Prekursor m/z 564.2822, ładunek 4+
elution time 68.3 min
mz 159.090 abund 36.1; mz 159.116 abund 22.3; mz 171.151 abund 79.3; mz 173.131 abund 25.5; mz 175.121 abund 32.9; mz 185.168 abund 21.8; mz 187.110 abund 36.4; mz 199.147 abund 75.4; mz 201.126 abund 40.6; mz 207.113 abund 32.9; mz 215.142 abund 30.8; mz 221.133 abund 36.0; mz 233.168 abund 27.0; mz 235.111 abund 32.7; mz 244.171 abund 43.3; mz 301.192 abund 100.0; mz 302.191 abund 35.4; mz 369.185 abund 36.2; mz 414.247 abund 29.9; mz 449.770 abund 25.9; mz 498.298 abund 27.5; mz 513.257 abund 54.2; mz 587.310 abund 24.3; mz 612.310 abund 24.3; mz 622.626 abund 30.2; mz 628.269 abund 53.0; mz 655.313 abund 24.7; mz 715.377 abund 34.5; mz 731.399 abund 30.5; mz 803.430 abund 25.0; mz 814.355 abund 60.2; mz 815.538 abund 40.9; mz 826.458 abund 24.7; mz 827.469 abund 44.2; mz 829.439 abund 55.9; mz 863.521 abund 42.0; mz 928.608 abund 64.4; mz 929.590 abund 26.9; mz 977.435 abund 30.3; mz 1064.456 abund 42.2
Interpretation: IKSEEIEITFSYWDGSGHR
Conf.: good
PTMs: none | Formula: C101H148N26O33 | Precursor error: +13.1 ppm | Bonds covered: 7 of 18 | Source protein: Protein FAM50A (FAM50A, Q14320) | Protein positions: 194-212 | Observed mass: 2253.100 Da | Residues the ladder does not order: I1-E5, I6-E7, I8-F10, W13-D14, G15-H18
Peak assignments:
- 159.090: imm(W)
- 175.121: y_1
- 513.257: y_5
- 587.310: b_5
- 814.355: y_7
- 829.439: b_7
- 977.435: y_8
- 1064.456: y_9

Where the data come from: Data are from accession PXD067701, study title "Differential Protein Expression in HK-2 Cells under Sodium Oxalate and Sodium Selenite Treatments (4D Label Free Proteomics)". The sample is from Homo sapiens. The sample: strain: HK-2; material: cells. Protease: trypsin. The mass spectrometer used was Q Exactive, with HCD as the fragmentation method.